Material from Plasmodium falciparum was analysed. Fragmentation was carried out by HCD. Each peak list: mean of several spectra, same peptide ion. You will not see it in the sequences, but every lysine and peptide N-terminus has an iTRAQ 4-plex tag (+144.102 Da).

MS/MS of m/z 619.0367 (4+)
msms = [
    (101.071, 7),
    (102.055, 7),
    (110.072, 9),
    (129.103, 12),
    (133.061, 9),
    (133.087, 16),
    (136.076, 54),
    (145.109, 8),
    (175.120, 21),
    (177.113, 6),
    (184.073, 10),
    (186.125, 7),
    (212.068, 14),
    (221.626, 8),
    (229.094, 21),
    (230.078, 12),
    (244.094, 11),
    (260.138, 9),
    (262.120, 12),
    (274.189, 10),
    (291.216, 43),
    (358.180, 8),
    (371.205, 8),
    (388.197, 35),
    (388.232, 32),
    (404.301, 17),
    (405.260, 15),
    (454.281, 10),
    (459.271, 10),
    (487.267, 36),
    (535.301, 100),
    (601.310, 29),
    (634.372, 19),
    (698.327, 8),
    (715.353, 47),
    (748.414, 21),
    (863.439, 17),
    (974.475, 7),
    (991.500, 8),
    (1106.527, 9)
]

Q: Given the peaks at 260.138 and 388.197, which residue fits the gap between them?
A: The difference is 128.059, which corresponds to glutamine (Q), residue mass 128.059.

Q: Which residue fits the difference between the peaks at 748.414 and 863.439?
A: The peaks are 115.025 apart, matching aspartate (D) with residue mass 115.027.

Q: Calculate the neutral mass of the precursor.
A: The calculation (m/z − 1.00728) × 4 returns 2472.118 Da.

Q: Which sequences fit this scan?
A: DQVNNFNNNYDQDNVFNVR
Match probability: 99%

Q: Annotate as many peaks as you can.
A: 535.301 (y4); 136.076 (Y immonium); 715.353 (b5); 487.267 (b3); 388.197 (b2); 388.232 (y3); 601.310 (b4); 175.120 (y1); 748.414 (y6); 229.094 (internal-NN); 634.372 (y5); 863.439 (y7); 262.120 (internal-NF); 230.078 (internal-DN); 244.094 (internal-DQ); 459.271 (a3); 274.189 (y2); 260.138 (b1); 1106.527 (y9); 145.109 (intact tag); 991.500 (y8); 371.205 (y3-NH3); 698.327 (b5-NH3); 974.475 (y8-NH3); 101.071 (Q immonium)

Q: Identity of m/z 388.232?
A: Assignment for m/z 388.232: y3, i.e. the last 3 residues (NVR), charge 1+.

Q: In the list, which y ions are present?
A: y1, y2, y3, y4, y5, y6, y7, y8 and y9.

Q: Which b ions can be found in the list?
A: b1, b2, b3, b4 and b5.